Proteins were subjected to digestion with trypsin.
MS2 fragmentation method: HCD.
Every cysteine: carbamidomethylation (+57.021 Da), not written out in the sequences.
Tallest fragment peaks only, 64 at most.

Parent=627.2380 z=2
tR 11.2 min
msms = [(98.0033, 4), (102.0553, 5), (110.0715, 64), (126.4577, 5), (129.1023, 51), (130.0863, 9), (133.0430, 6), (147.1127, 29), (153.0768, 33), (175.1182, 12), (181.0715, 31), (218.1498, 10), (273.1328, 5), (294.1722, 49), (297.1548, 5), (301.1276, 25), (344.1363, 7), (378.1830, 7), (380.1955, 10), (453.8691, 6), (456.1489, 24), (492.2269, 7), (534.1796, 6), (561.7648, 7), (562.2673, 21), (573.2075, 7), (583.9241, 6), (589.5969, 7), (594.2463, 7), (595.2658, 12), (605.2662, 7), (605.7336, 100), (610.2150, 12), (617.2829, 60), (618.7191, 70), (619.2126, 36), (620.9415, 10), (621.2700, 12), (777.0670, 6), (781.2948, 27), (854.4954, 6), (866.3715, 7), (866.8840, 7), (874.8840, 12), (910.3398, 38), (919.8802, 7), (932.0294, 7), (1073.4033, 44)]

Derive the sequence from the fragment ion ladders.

The precursor at m/z 627.2380 with charge 2+ has a neutral mass of 1252.461 Da.

Start at 19.018 (water plus a proton) and follow the y series from the C-terminus:
y1 147.1127: +128.0949 = K
y2 218.1498: +71.0371 = A
y3 378.1830: +160.0332 = C(+57.02)
y4 492.2269: +114.0439 = N
y5 621.2700: +129.0431 = E
y6 781.2948: +160.0248 = C(+57.02)
y7 910.3398: +129.0450 = E
y8 1073.4033: +163.0635 = Y
End of the y ladder to MH+: 180.07 = H with the terminal +43.01

From a start of one proton (1.007), the b ions read from the N-terminal end:
b1 181.0715: +180.0642 = H with the terminal +43.01
b2 344.1363: +163.0648 = Y

Peptide match [Carbamyl]-HYECENCAK; calc. mass 1252.460 Da.

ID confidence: 99%
Fragment ions: 618.7191 precursor-NH3 2+; 110.0715 imm(H); 129.1023 y1-H2O; 1073.4033 y8; 910.3398 y7; 153.0768 a1; 181.0715 b1; 147.1127 y1; 781.2948 y6; 621.2700 y5; 218.1498 y2; 130.0863 y1-NH3; 492.2269 y4; 344.1363 b2; 378.1830 y3; 133.0430 imm(C(cam)); 102.0553 imm(E)